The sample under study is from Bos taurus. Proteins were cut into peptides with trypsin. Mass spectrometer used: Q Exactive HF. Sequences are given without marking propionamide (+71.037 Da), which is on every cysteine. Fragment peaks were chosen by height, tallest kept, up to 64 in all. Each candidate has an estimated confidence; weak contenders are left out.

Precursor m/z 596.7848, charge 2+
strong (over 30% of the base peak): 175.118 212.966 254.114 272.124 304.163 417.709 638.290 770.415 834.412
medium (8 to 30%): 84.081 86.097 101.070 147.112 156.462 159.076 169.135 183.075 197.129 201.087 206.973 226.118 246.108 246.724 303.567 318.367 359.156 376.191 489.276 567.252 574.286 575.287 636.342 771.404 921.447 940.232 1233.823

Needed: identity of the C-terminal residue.
R, that is, arginine.

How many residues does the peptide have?
12 residues long.

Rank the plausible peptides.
{"[Acetyl]-ASASPVATM[Oxidation]SGR": "99%"}

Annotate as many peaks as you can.
- y1+, 175.118
- y5+, 567.252
- y6+, 638.290
- y8+, 834.412
- y8++, 417.709
- y9+, 921.447
- b2+, 201.087
- b3+, 272.124
- b4+, 359.156
- y8-CH4SO+, 770.415
- b2-H2O+, 183.075
- b3-H2O+, 254.114
- int. SA, 159.076
- int. PV-CO, 169.135
- int. PV, 197.129
- int. SAS, 246.108